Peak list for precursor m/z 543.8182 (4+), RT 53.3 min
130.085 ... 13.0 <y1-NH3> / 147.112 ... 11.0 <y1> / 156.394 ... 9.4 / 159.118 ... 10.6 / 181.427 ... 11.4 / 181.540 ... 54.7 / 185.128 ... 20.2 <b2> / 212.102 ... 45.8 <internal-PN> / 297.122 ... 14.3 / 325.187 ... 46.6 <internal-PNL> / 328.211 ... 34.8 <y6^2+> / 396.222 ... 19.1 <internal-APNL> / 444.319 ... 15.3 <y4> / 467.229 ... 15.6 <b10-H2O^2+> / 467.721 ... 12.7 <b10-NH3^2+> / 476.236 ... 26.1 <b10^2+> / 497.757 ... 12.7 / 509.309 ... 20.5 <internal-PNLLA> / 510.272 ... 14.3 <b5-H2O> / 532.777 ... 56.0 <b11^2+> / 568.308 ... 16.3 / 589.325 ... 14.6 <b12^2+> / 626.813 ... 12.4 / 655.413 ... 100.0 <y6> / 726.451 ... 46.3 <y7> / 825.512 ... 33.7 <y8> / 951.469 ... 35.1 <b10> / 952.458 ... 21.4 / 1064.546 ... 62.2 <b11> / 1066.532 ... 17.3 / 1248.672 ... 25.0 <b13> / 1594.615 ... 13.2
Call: LAQQSAGHSALLAVVAPNLLAK
Posterior probability: 90%
Also possible: none in contention
PTMs: none
Formula: C97H166N28O28
Error: +0.5 ppm
Precursor neutral mass: 2171.244 Da
Residues whose order the peaks leave open: L1-A2, Q3-A10, P17-N18, L19-A21

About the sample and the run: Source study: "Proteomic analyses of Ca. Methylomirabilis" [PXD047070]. Organism(s): Methylomirabilis (SeqCode). Sample details: treatment: methane-dependent complete denitrification; method: LC-MS/MS data-dependent acquisition. For digestion, trypsin was used. Tandem mass spectra were obtained by HCD.